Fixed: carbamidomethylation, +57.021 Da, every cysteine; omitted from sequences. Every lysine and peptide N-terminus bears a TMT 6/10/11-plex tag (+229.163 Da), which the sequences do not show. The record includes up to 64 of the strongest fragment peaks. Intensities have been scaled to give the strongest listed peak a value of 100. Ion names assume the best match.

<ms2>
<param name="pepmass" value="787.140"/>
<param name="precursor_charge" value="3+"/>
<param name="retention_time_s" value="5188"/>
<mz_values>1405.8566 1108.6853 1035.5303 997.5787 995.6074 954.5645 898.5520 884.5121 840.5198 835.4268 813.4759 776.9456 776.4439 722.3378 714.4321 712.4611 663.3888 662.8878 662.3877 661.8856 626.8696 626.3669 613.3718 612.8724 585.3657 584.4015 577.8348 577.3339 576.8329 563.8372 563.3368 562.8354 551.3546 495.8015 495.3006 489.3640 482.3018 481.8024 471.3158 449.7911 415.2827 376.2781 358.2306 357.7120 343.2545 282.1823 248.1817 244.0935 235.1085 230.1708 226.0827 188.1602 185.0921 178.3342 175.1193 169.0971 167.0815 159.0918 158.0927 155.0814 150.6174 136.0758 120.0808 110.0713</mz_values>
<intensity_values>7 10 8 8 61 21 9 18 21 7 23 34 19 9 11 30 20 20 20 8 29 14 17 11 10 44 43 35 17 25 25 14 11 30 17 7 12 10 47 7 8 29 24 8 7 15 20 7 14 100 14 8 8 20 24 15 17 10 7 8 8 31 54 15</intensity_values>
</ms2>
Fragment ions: 175.12 is y1+, 714.43 is y6+, 898.55 is y8+, 995.61 is y9+, 1108.69 is y10+, 1405.86 is y13+, 358.23 is b1+, 471.32 is b2+, 584.40 is b3+, 712.46 is b4+, 840.52 is b5+, 954.56 is b6+, 158.09 is y1-NH3+, 282.18 is internal LPA, 230.17 is whole tag
Peptide call: QIIQQNPSLLPALLQQIGR, secure
Modifications: only the fixed ones
Elemental formula: C103[13C]4H184N29[15N]O29
Calculated mass: 2358.3950 Da
Backbone bonds with an ion: 11 of 18
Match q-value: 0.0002
Protein's organism: Homo sapiens
Observed mass: 2358.398 Da

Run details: Species of origin: Homo sapiens. Conditions of this sample: material: lower extremity artery. Peptides were produced with trypsin as the protease. Instrument and fragmentation method: TripleTOF 5600, HCD.